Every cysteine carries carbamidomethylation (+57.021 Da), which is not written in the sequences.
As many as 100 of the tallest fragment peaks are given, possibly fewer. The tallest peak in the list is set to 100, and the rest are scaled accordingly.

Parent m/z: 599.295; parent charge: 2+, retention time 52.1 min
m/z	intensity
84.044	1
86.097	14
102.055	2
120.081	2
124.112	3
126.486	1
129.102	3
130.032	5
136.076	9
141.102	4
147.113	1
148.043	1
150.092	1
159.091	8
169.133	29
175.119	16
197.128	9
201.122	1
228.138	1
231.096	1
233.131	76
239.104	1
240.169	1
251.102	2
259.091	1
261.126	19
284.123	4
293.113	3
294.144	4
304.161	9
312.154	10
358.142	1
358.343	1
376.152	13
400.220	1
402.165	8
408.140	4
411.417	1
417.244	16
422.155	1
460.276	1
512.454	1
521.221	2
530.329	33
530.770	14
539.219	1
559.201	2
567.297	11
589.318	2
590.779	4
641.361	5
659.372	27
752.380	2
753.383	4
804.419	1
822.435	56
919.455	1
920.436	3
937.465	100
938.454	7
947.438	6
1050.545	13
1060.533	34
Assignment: M(+15.99)LDYELLER
ID confidence: confident
Monoisotopic mass: 1196.5747 Da; Share of listed intensity explained: 74%; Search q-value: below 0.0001; Taxon: Sordaria macrospora; Observed mass: 1196.575 Da; Order not shown by the fragments: none
Fragment ions:
175.119,y1
304.161,y2
417.244,y3
530.329,y4
659.372,y5
822.435,y6
937.465,y7
1050.545,y8
261.126,b2
376.152,b3
539.219,b4
400.220,y3-NH3
641.361,y5-H2O
804.419,y6-H2O
919.455,y7-H2O
920.436,y7-NH3
197.128,b2-CH4SO
312.154,b3-CH4SO
358.142,b3-H2O
233.131,a2
567.297,p-CH4SO^2+
590.779,p-NH3^2+
293.113,int. YE
408.140,int. DYE
521.221,int. LDYE
84.044,imm E-H2O
86.097,imm L/I
102.055,imm E
136.076,imm Y
Likely also present: EEWYEEIAK, 2+, precursor 598.78. Ions: y1 147.113, b2 259.091, y4 460.276, y5 589.318, y6 752.380, y7 938.454

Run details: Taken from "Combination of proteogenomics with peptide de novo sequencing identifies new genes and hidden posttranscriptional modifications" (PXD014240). The sample is from Sordaria macrospora. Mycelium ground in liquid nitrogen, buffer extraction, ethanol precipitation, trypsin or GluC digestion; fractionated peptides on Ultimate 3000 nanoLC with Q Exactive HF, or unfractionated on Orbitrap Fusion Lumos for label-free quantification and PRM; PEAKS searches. Conditions of this sample: strain: R19027 (wild type); genotype: wild type; genome: PRJNA391581; material: mycelium; time: 7 days; medium: BMM liquid medium; method: trypsin digestion, pH 8. Proteins were cut into peptides with trypsin.